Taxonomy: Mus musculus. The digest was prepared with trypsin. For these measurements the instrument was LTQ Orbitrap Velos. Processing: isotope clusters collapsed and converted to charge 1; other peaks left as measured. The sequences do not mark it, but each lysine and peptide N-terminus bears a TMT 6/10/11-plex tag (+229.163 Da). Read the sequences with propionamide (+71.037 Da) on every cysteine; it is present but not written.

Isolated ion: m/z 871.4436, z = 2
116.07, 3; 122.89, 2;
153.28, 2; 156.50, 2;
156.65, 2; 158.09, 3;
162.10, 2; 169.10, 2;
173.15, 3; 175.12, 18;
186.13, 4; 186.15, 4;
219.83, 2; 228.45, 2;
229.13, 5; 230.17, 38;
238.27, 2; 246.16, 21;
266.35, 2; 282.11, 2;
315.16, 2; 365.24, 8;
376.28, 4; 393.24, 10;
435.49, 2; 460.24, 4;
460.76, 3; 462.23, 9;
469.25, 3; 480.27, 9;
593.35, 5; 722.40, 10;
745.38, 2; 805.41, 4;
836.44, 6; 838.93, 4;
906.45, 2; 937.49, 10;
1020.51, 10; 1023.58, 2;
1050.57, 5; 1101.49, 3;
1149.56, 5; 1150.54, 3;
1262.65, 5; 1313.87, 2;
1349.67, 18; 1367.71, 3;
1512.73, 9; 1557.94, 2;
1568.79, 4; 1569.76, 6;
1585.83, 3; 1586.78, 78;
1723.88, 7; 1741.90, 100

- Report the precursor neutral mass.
  The value is 1740.873 Da, the product of (m/z − 1.00728) and 2.

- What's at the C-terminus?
  R = arginine.

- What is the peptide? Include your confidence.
  YSLENTLTESEAR
Certainty: 0.99

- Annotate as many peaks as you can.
  p at 1741.90; tag ion at 230.17; y2 at 246.16; y12 at 1349.67; y1 at 175.12; b1 at 393.24; b6 at 937.49; y9 at 1020.51; b4 at 722.40; b2 at 480.27; y4 at 462.23; a1 at 365.24; b5 at 836.44; y11 at 1262.65; y2-NH3 at 229.13; b7 at 1050.57; b3 at 593.35; y7 at 805.41; y1-NH3 at 158.09; b10 at 1367.71; y8 at 906.45

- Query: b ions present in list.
  b1, b2, b3, b4, b5, b6, b7 and b10.

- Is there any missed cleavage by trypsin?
  No missed cleavages.

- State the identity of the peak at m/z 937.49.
  m/z 937.49 represents b6, namely the first 6 residues (YSLENT), charge 1+.

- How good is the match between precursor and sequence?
  The theoretical value, m/z 871.4439, yields a relative error of -0.4 ppm.